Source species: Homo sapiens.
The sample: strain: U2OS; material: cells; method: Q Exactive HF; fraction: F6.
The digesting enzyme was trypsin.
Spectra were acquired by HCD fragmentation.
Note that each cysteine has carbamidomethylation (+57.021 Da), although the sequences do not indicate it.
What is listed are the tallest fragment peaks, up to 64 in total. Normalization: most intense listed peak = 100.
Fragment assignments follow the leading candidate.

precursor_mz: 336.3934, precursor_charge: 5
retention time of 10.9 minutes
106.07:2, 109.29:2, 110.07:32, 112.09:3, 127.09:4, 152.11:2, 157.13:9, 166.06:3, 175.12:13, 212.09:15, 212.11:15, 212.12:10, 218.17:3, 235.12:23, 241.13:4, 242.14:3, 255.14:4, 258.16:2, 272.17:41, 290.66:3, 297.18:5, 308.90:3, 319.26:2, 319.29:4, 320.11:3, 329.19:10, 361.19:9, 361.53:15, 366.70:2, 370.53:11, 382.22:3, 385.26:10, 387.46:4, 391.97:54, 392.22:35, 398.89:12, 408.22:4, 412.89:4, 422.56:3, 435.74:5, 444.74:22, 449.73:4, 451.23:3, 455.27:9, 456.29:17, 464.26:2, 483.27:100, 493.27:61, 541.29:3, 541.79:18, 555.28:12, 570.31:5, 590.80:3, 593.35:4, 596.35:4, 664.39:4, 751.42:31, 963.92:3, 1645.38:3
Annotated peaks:
110.07,H immonium
112.09,R-17 immonium
175.12,y1
235.12,int PH
255.14,y2-17
258.16,int TR
272.17,y2
297.18,y5^2
329.19,int TRA
361.53,y10^3
382.22,int RAPG
385.26,y3
408.22,b12^3
412.89,y12^3
435.74,y8-18^2
444.74,y8^2
456.29,y4
464.26,b9^2
493.27,y9^2
541.79,y10^2
570.31,y11^2
593.35,y5
596.35,b6
664.39,y6
751.42,y7
Rank 1: LTRAPGPPHSAHALPR
Confidence: 0.99
Mods: none; Theoretical neutral mass: 1676.9223 Da; Taxon: Homo sapiens; Measured neutral mass: 1676.931 Da; Order taken from the database: L1-A4